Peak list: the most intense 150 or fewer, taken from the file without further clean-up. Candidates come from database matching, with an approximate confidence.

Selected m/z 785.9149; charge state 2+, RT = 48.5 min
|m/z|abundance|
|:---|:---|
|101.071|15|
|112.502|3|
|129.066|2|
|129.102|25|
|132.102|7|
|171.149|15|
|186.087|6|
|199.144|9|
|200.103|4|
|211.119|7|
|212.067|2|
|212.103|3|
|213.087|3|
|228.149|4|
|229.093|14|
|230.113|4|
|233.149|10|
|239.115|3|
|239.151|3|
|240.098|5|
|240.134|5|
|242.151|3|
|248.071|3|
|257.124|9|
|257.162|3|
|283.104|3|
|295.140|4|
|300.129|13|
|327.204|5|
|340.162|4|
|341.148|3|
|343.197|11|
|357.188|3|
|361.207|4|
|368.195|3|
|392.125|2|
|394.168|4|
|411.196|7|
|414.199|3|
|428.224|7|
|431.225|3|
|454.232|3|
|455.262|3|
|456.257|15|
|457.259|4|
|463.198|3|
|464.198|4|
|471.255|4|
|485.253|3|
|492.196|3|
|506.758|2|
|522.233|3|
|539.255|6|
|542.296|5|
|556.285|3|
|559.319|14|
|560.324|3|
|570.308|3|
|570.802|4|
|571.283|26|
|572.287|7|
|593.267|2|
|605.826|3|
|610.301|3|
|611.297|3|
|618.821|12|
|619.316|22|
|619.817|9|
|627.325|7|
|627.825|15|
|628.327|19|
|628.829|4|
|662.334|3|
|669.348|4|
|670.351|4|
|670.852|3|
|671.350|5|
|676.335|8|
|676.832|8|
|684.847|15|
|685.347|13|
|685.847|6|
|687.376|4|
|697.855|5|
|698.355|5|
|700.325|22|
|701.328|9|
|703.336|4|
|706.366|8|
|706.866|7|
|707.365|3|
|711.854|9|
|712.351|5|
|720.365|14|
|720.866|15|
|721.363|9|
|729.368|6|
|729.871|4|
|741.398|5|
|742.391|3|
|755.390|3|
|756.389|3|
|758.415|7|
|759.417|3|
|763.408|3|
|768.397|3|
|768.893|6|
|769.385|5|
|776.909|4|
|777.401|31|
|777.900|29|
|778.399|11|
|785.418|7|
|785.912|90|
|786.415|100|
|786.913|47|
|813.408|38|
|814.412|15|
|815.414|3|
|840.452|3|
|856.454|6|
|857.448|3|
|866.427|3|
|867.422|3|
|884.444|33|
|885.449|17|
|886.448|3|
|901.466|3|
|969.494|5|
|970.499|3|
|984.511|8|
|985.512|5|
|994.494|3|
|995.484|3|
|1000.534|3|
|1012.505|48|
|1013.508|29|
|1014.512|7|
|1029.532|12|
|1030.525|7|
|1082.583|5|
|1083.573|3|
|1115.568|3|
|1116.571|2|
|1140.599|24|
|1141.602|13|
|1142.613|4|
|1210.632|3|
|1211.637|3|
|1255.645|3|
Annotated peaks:
y1	132.102
y4	431.225
y5	559.319
y6	687.376
y7	758.415
y9	1000.534
y10	1115.568
b4	456.257
b5	571.283
b6	700.325
b7	813.408
b8	884.444
b9	1012.505
b9^2+	506.758
b10	1140.599
b10^2+	570.802
b11^2+	627.825
b12^2+	684.847
b13^2+	720.365
y4-NH3	414.199
y5-NH3	542.296
b2-NH3	211.119
b8-NH3	867.422
b9-H2O	994.494
b9-NH3	995.484
b11-H2O^2+	618.821
b11-NH3^2+	619.316
b12-NH3^2+	676.335
b13-NH3^2+	711.854
a7	785.418
a8	856.454
a9	984.511
parent-H2O^2+	776.909
parent-NH3^2+	777.401
parent^2+	785.912
internal NA	186.087
internal AQ	200.103
internal NN	229.093
internal QK	257.162
internal NNA	300.129
internal KNN	357.188
internal KNNA	428.224
imm Q	101.071
b4 13C	457.259
y5 13C	560.324
b5 13C	572.287
b11-NH3^2+ 13C	619.817
b11^2+ 13C	628.327
b11^2+ 13C2	628.829
b12-NH3^2+ 13C	676.832
b12^2+ 13C	685.347
b12^2+ 13C2	685.847
b6 13C	701.328
b13-NH3^2+ 13C	712.351
b13^2+ 13C	720.866
b13^2+ 13C2	721.363
y7 13C	759.417
parent-NH3^2+ 13C	777.900
parent-NH3^2+ 13C2	778.399
parent^2+ 13C	786.415
parent^2+ 13C2	786.913
b7 13C	814.412
b7 13C2	815.414
b8 13C	885.449
b8 13C2	886.448
a9 13C	985.512
b9 13C	1013.508
b9 13C2	1014.512
y10 13C	1116.571
b10 13C	1141.602
b10 13C2	1142.613
Best match: ARLDDEIAQKNNAL (prob. 0.99)
Modified residues: none; Chemical formula: C65H111N21O24; Theoretical neutral mass: 1569.8111 Da; Precursor mass error: +2.6 ppm; Bond coverage: 10 of 13; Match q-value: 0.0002; Protein: Myosin-11 (MYH11, P35749); Location: 1097-1110; Order taken from the database: A1-D4

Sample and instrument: Origin (species): Homo sapiens. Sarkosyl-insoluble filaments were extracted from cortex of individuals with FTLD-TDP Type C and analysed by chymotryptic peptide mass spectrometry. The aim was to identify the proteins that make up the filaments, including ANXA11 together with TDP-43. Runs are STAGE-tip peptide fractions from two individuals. Recorded for this sample: material: prefrontal cortex, sarkosyl-insoluble filament extract; clinical group: FTLD-TDP type C; extract: sarkosyl-insoluble, chymotrypsin digest; fraction: 1. The enzyme used for digestion was chymotrypsin. Fragment spectra were generated by HCD and measured on Q Exactive Plus.